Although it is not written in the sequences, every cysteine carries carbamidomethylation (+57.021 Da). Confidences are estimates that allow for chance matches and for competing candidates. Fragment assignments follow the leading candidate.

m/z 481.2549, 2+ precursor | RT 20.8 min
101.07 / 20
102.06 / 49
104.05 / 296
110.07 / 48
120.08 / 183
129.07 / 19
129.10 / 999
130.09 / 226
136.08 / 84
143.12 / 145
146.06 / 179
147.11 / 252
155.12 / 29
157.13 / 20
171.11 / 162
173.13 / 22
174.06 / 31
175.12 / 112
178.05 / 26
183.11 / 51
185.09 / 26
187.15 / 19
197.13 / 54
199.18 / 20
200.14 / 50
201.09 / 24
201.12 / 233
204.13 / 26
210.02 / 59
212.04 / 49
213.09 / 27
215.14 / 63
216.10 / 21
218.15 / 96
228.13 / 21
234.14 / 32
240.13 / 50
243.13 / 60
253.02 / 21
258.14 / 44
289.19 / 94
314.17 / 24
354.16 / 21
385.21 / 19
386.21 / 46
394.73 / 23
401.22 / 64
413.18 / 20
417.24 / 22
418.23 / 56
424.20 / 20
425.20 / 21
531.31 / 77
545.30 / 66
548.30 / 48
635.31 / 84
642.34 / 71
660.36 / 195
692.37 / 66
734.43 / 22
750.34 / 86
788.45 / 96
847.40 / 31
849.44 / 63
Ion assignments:
m/z 102.06: Imm-E
m/z 104.05: Imm-M
m/z 129.10: y1-H2O
m/z 130.09: y1-NH3
m/z 146.06: a1
m/z 147.11: y1
m/z 174.06: b1
m/z 200.14: y2-H2O
m/z 201.12: y2-NH3
m/z 218.15: y2
m/z 289.19: y3
m/z 314.17: LEA internal
m/z 385.21: LEAA internal
m/z 386.21: y7-NH3^2+
m/z 394.73: y7^2+
m/z 413.18: b3-H2O
m/z 418.23: y4
m/z 531.31: y5
m/z 642.34: y6-H2O
m/z 660.36: y6
m/z 788.45: y7
Proposed peptide: [Acetyl]-MKELEAAK
Confidence in the match: 99%
Other candidates: none in contention
PTMs: acetylation on the N-terminus; Share of listed intensity explained: 59%; Backbone bonds with an ion: 7 of 7; Source protein: Protein kinase C and casein kinase substrate in neurons protein 1 (PACSIN1, Q9BY11); Protein's organism: Homo sapiens; Order taken from the database: none

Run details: The sample comes from Homo sapiens. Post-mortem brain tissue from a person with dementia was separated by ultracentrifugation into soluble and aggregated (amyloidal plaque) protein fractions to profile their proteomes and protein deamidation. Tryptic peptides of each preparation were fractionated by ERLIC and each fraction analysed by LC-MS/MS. Sample conditions: run type: fraction series; material: post-mortem brain tissue; clinical group: dementia; fraction: ERLIC fraction 05. The protease used was trypsin. The fragments were produced by HCD.